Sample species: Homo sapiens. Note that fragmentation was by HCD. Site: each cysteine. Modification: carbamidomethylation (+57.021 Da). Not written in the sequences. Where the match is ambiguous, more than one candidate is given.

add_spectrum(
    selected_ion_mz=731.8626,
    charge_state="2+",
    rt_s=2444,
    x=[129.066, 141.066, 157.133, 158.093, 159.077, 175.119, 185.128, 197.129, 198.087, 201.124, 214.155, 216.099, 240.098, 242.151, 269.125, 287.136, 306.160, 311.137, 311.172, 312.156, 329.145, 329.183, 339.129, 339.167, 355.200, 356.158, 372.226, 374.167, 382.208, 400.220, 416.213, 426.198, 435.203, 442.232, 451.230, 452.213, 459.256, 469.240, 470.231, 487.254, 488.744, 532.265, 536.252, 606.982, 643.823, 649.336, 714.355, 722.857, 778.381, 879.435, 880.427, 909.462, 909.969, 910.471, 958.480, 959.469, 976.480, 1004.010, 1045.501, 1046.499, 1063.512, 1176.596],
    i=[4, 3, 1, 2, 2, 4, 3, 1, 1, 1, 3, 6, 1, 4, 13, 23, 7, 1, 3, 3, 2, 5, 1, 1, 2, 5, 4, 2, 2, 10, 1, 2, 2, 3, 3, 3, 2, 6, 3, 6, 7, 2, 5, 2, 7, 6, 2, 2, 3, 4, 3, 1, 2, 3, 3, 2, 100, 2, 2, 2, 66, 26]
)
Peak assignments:
976.480: y8+
1063.512: y9+
1176.596: y10+
287.136: b3+
269.125: b3-H2O+
400.220: b4+
488.744: y8++
306.160: y2+
643.823: y11-H2O++
487.254: b5+
649.336: y5+
469.240: b5-H2O+
216.099: SQ internal
329.183: SQL internal
536.252: y4+
879.435: y7+
175.119: y1+
372.226: a4+
242.151: QL internal
214.155: QL-CO internal
778.381: y6+
311.172: SQL-H2O internal
141.066: b2-H2O+
470.231: b5-NH3+
159.077: b2+
435.203: y3+
1046.499: y9-H2O+ M+1
1045.501: y9-H2O+
532.265: y9++
722.857: p-H2O++
158.093: y1-NH3+
459.256: a5+
382.208: b4-H2O+
198.087: SQ-H2O internal
416.213: SQLS internal
201.124: LS internal
First choice: ASQLSPTELTEMR
Match confidence: confident, 99%
Formula: C60H103N17O23S
Protein's organism: Homo sapiens
Precursor neutral mass: 1461.711 Da
Residues whose order the peaks leave open: A1-S2